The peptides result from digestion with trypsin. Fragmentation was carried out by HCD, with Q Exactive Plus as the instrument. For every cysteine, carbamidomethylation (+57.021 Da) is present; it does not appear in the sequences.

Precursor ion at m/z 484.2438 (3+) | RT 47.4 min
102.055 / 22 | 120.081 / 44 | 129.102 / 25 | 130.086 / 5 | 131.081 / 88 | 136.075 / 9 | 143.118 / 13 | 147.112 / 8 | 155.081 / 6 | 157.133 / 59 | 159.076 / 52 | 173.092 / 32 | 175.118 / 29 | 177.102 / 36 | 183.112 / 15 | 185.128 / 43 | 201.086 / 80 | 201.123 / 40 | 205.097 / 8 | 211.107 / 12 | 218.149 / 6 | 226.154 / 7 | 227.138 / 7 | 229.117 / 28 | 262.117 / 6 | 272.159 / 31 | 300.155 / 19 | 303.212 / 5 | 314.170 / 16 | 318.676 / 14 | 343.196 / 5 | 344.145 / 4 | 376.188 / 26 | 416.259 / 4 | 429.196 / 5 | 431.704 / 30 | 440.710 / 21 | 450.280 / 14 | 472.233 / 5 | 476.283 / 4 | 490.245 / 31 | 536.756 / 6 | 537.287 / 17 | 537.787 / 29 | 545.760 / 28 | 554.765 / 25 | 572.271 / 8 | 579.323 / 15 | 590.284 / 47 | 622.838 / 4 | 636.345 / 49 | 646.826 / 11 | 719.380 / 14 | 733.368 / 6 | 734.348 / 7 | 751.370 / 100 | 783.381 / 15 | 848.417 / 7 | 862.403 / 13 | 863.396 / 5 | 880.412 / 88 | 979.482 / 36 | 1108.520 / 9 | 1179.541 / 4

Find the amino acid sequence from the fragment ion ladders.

Neutral mass 1449.710 Da (precursor m/z 484.2438, 3+).

Reading the y ions from the C-terminus, with water plus a proton (19.018) as the start:
y1 175.118: +156.100 = R
y2 303.212: +128.094 = K
y3 450.280: +147.068 = F
y4 579.323: +129.043 = E
y5 636.345: +57.022 = G
y6 751.370: +115.025 = tentatively D
y7 880.412: +129.042 = E
y8 979.482: +99.070 = V
y9 1108.520: +129.038 = E
Last y ion to MH+: 342.20 = a gap (could be R + W, in either order)

The b series is read from the N-terminus and starts from a proton (1.007):
b2 159.076: +158.069 = a gap (could be A + S, or G + T, in either order)
b3 272.159: +113.083 = L/I
b4 343.196: +71.037 = A

Reading, N- to C-terminus: <gap 158.069>LAEVE<gap 115.025>GEFKR (unresolved stretches are given as masses). Each L may be isoleucine.

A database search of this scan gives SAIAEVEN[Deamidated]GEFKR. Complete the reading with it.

SA accounts for the 158.069 gap (calc. 158.069).
N[Deamidated] accounts for the 115.025 gap (calc. 115.027).
Calculated mass 1449.710 Da; observed 1449.710 Da.

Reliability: secure
Fragment assignments: [(102.055, "Imm-E"), (120.081, "Imm-F"), (131.081, "a2"), (157.133, "internal-AI-CO"), (159.076, "b2"), (173.092, "internal-AE-CO"), (175.118, "y1"), (185.128, "internal-AI"), (201.086, "internal-AE"), (201.123, "internal-EV-CO"), (211.107, "internal-EV-H2O"), (229.117, "internal-EV"), (272.159, "b3"), (300.155, "internal-AEV"), (303.212, "y2"), (314.170, "internal-IAE"), (318.676, "y5(2+)"), (343.196, "b4"), (344.145, "internal-VEN[Deamidated]"), (376.188, "y6(2+)"), (429.196, "internal-AEVE"), (431.704, "y7-H2O(2+)"), (440.710, "y7(2+)"), (450.280, "y3"), (490.245, "y8(2+)"), (545.760, "y9-H2O(2+)"), (554.765, "y9(2+)"), (579.323, "y4"), (590.284, "y10(2+)"), (636.345, "y5"), (646.826, "y11(2+)"), (734.348, "y6-NH3"), (751.370, "y6"), (862.403, "y7-H2O"), (880.412, "y7"), (979.482, "y8"), (1108.520, "y9")]